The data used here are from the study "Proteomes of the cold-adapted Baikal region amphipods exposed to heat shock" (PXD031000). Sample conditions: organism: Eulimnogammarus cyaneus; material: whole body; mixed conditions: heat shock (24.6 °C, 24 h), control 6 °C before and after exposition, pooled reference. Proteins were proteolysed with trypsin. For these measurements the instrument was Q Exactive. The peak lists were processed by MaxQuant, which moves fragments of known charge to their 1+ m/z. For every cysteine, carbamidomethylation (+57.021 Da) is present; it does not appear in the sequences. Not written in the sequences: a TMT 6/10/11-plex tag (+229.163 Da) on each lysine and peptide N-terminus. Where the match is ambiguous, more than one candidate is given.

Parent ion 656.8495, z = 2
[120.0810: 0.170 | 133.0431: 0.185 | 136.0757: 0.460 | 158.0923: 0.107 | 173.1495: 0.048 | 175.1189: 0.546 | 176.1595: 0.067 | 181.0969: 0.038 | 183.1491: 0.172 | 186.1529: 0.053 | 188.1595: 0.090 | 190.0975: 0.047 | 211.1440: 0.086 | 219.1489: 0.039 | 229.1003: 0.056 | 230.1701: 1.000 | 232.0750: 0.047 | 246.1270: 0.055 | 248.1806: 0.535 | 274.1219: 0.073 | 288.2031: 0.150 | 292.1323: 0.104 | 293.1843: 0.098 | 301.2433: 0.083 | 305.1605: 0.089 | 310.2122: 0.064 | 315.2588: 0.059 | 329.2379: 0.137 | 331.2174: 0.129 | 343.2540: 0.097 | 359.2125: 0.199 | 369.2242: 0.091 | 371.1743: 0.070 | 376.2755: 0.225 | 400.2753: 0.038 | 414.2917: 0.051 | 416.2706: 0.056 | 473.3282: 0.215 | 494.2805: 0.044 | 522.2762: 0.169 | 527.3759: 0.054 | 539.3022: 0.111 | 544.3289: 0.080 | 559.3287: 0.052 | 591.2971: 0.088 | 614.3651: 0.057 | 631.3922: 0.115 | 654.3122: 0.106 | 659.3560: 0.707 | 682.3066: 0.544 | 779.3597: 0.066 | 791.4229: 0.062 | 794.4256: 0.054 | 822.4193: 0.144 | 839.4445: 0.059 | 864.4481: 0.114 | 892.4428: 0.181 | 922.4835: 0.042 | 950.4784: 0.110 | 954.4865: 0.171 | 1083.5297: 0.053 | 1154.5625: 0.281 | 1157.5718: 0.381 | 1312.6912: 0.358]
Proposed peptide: EYCPLVFR
Estimated confidence: near certain, 99%
Modifications: only the fixed ones | Error: -0.3 ppm | Cleavages seen: 6 of 7 | Precursor neutral mass: 1311.684 Da
Explained peaks: y1 175.12 | y5 631.39 | y6 791.42 | y7 954.49 | b1 359.21 | b2 522.28 | b3 682.31 | b4 779.36 | b5 892.44 | y1-NH3 158.09 | y2-NH3 305.16 | y5-NH3 614.37 | a1 331.22 | a2 494.28 | a3 654.31 | a5 864.45 | p 1312.69 | internal-PLV 310.21 | internal-CPL 371.17 | immonium F 120.08 | immonium C(cam) 133.04 | immonium Y 136.08 | cleaved tag 230.17